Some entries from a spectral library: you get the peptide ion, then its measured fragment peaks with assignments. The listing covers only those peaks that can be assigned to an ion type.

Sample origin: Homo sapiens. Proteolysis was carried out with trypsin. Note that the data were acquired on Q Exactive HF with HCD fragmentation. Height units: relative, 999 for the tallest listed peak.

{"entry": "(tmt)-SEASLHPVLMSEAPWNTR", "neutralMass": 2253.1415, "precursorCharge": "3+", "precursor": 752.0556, "ions": [[110.072,999,"H immonium"],[112.087,11,"R-NH3 immonium"],[158.093,18,"y1-NH3"],[159.092,22,"W immonium"],[169.097,10,"internal AP"],[169.134,386,"internal PV-CO"],[175.119,80,"y1"],[197.129,253,"internal PV"],[216.098,15,"internal NT"],[217.082,12,"internal SE"],[219.080,11,"internal MS"],[230.170,107,"cleaved tag"],[235.119,59,"internal HP"],[256.144,44,"internal PW-CO"],[259.140,13,"y2-NH3"],[276.167,27,"y2"],[284.139,78,"internal PW"],[288.119,22,"internal EAS"],[289.207,11,"a1"],[310.212,108,"internal PVL"],[317.202,45,"b1"],[355.174,13,"internal APW"],[373.183,40,"y3-NH3"],[390.210,20,"y3"],[398.182,60,"internal PWN"],[418.250,22,"a2"],[419.160,11,"internal MSEA"],[427.732,183,"b6^2"],[446.245,118,"b2"],[476.259,48,"b7^2"],[489.287,32,"a3"],[499.230,26,"internal PWNT"],[517.282,184,"b3"],[525.793,53,"b8^2"],[559.262,10,"y4-NH3"],[576.290,15,"y4"],[576.319,97,"a4"],[582.336,24,"b9^2"],[586.304,172,"b4-H2O"],[604.314,767,"b4"],[656.315,85,"y5-NH3"],[673.342,149,"y5"],[689.403,232,"a5"],[699.388,170,"b5-H2O"],[717.398,659,"b5"],[727.351,27,"y6-NH3"],[744.379,197,"y6"],[826.462,98,"a6"],[854.457,131,"b6"],[855.409,11,"y7-H2O"],[873.421,57,"y7"],[960.453,170,"y8"],[1073.482,13,"y9-H2O"],[1091.494,176,"y9"],[1187.558,11,"y10-NH3"],[1204.578,191,"y10"],[1303.647,45,"y11"],[1400.700,105,"y12"]]}
Assignment confidence: near certain